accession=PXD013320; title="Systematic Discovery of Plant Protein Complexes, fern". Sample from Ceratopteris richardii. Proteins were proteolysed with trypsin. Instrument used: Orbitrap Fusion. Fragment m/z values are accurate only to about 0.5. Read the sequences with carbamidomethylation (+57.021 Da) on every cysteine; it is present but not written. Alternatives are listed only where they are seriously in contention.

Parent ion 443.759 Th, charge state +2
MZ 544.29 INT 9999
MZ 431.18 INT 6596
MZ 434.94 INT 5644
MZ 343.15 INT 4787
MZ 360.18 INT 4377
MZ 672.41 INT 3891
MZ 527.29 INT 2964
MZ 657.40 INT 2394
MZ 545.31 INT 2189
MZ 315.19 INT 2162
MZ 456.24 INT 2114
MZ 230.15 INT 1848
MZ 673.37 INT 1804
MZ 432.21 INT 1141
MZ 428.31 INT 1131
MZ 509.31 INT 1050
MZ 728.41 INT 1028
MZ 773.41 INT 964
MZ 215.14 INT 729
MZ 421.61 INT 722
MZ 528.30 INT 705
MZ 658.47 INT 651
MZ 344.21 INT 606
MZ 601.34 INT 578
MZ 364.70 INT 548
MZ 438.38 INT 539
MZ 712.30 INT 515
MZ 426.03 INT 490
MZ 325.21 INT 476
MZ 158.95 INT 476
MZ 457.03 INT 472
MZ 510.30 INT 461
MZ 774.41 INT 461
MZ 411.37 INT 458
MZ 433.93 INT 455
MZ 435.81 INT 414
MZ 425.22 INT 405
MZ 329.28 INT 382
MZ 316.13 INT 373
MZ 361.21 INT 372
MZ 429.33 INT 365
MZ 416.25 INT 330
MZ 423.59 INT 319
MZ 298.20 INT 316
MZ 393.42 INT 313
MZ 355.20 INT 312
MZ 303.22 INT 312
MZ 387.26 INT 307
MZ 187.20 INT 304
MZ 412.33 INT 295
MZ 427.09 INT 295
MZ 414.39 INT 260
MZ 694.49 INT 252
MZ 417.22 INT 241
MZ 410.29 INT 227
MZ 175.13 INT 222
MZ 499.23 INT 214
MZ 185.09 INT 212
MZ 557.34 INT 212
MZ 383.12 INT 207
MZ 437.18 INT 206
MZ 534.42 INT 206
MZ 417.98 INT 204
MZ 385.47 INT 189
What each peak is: 158.95 (b2), 175.13 (y1), 230.15 (b3), 303.22 (y2), 315.19 (a4), 325.21 (b4-H2O), 343.15 (b4), 360.18 (y3), 361.21 (y3 isotope), 431.18 (y4), 432.21 (y4 isotope), 434.94 (precursor-H2O++), 456.24 (b5), 509.31 (b6-H2O), 510.30 (b6-H2O isotope), 527.29 (b6), 528.30 (b6 isotope), 544.29 (y5), 545.31 (y5 isotope), 657.40 (y6), 658.47 (y6 isotope), 712.30 (b8), 728.41 (y7)
Rank 1: TGAILAGQR
Certainty: 0.99
PTMs: none
Elemental formula: C37H67N13O12
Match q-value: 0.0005
Species: Ceratopteris richardii
Neutral mass: 885.503 Da